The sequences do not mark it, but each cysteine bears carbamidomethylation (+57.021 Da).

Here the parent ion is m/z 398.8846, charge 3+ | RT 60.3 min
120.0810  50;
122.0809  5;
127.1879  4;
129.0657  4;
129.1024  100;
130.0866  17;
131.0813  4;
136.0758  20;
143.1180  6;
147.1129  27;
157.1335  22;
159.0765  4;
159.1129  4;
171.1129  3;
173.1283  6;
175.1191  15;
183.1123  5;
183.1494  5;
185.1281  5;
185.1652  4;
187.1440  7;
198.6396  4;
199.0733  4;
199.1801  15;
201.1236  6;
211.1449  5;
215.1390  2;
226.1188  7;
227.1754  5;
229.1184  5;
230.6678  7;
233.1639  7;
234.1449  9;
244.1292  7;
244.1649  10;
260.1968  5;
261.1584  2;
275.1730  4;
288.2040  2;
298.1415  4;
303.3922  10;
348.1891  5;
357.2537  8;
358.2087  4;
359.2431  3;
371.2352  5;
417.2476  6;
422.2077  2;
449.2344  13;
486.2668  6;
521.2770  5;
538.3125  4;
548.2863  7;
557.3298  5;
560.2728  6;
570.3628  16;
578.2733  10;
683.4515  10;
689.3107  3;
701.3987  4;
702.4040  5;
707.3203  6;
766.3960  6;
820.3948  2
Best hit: VKFLEETNSK (0.99)
Modified residues: none; Molecular formula: C53H87N13O18; Share of listed intensity explained: 46%; Observed mass: 1193.632 Da
Labelled peaks:
| m/z | ion |
|---|---|
| 129.1024 | y1-H2O+ |
| 120.0810 | imm. F |
| 147.1129 | y1+ |
| 130.0866 | y1-NH3+ |
| 449.2344 | y4+ |
| 578.2733 | y5+ |
| 234.1449 | y2+ |
| 548.2863 | y9++ |
| 560.2728 | y5-H2O+ |
| 707.3203 | y6+ |
| 348.1891 | y3+ |
| 211.1449 | b2-NH3+ |
| 358.2087 | b3-NH3+ |
| 689.3107 | y6-H2O+ |
| 820.3948 | y7+ |

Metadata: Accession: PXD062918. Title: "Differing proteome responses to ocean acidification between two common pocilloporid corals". Organism(s): Stylophora pistillata. Tissue lysed in 5% SDS buffer with grinding and sonication, reduced (DTT), alkylated (IAA), ethanol-precipitated, digested with trypsin, C18 SPE desalted; label-free LC-MS/MS on Q Exactive HF (P. damicornis) and Orbitrap Fusion Lumos. Recorded for this sample: material: whole body tissue; treatment: seawater pCO2 ~480 ppm (control); time: 62 days; medium: seawater at 28 C; method: Q Exactive HF, label-free. The sample was digested using trypsin. The peptide ions were fragmented by HCD.